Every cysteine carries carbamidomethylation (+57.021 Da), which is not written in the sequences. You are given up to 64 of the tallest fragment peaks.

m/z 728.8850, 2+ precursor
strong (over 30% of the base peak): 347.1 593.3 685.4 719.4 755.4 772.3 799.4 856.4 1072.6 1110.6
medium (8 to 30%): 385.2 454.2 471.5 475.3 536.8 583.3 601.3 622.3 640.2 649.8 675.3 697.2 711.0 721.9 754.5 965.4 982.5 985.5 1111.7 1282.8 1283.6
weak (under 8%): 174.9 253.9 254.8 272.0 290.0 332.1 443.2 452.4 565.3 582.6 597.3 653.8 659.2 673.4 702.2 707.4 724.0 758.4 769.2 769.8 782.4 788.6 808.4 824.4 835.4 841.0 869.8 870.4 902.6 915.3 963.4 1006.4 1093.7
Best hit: ASIISEGNPLQGDR
Certainty: high, 99%
Modifications: none
Calculated monoisotopic mass: 1455.7318 Da
Precursor error: +16.2 ppm
Share of listed intensity explained: 78%
Cleavages seen: 11 of 13
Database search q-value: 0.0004
Organism: Desulfococcus multivorans
Neutral mass: 1455.755 Da
Stretches of unproven order: A1-S2, P9-L10
Ions assigned: 290.0 y2; 347.1 y3; 385.2 b4; 454.2 b5-H2O; 475.3 y4; 536.8 y10++; 583.3 b6-H2O; 593.3 y11++; 601.3 b6; 640.2 b7-H2O; 649.8 y12++; 685.4 y6; 719.4 prec-H2O++; 754.5 b8-H2O; 755.4 b8-NH3; 772.3 b8; 782.4 y7-NH3; 799.4 y7; 856.4 y8; 965.4 b10-NH3; 982.5 b10; 985.5 y9; 1072.6 y10; 1093.7 b11-NH3; 1110.6 b11; 1111.7 b11 isotope; 1282.8 b13; 1283.6 b13 isotope

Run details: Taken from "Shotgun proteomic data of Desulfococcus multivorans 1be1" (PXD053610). This sample is of Desulfococcus multivorans DSM 2059 origin. Proteogenomic study of how Desulfobacteraceae sulfate-reducing bacteria achieve nutritional versatility. Desulfococcus multivorans 1be1 was grown on many single substrates (17 conditions), and whole-cell soluble proteomes from three biological replicates per substrate were profiled by shotgun LC-MS/MS to find substrate-specific and constitutive proteins. Recorded for this sample: strain: 1be1 (DSM 2059); material: cells; extract: whole-cell lysate, tryptic digest (soluble proteins, shotgun). The digestion used trypsin. The mass spectrometer was Bruker Daltonics amaZon series. The fragment scans are low resolution (about ±0.5 m/z).